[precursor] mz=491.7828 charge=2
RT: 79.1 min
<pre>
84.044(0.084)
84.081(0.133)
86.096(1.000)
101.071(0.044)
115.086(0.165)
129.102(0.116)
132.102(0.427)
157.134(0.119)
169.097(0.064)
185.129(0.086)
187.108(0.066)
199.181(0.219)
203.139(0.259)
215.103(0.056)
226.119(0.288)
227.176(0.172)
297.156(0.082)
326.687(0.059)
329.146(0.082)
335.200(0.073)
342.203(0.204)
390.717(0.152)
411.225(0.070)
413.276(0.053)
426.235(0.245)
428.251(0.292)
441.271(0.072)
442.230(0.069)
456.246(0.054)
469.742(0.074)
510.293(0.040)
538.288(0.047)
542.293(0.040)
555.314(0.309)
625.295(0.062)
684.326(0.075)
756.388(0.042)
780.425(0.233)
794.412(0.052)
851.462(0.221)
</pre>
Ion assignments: 132.102 y1; 203.139 y2; 428.251 y4; 542.293 y5; 756.388 y7; 227.176 b2; 342.203 b3; 441.271 b4; 555.314 b5; 780.425 b7; 851.462 b8; 185.129 y2-18; 411.225 y4-17; 538.288 b5-17; 199.181 a2; 413.276 a4; 187.108 internal-DV-28; 215.103 internal-DV; 226.119 internal-PQ; 297.156 internal-PQA; 329.146 internal-DVN; 442.230 internal-LDVN; 84.044 imm. Q-17; 86.096 imm. L/I; 101.071 imm. Q
Best hit: ILDVNPQAL 99%
Chemical formula: C44H75N11O14; Matched intensity: 75%; Backbone bonds with an ion: 6 of 8; From protein: Protein PALS2 (PALS2, Q9NZW5); Position in protein: 433-441; Neutral mass: 981.551 Da; Order taken from the database: P6-Q7

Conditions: Sample source (organism): Homo sapiens. Recorded for this sample: run type: fraction series; strain: SK-N-MC expressing HLA-A*02:01; material: cells; health: Ewing sarcoma; treatment: interferon gamma; dose: 100 IU/mL; time: 24 h; extract: HLA class I peptides (bb7.2 immunoprecipitation); fraction: 1. Enzyme field: none; sample not digested. Fragmentation: HCD; instrument: Orbitrap Fusion.